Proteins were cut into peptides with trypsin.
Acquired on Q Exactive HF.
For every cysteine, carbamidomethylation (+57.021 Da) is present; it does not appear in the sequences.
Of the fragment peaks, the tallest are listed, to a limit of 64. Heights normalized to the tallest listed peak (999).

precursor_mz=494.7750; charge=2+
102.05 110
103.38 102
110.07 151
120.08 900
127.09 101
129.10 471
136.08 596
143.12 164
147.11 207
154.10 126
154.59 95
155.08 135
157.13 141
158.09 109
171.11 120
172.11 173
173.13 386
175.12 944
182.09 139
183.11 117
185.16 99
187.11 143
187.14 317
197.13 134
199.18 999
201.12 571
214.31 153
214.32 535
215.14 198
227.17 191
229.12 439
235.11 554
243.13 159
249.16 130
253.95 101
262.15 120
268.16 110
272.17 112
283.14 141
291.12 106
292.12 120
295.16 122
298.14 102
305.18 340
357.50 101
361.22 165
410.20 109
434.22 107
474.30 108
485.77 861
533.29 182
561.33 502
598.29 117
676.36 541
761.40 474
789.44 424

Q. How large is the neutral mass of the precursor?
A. Result 987.535 Da; calc: (m/z − 1.00728) × 2.

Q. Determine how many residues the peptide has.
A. It has 9 residues.

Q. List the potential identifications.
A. QALDSIVSR
ID confidence: 99%

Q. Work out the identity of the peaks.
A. 158.09: y1-NH3, 172.11: a2, 175.12: y1, 182.09: b2-H2O, 262.15: y2, 361.22: y3, 410.20: b4-H2O, 474.30: y4, 485.77: p-H2O²⁺, 561.33: y5, 676.36: y6, 789.44: y7
Further peaks fit a co-eluting peptide: LIEVVETGK [z=2] - 147.11: y1, 227.17: b2, 305.18: y3, 434.22: y4, 533.29: y5, 761.40: y7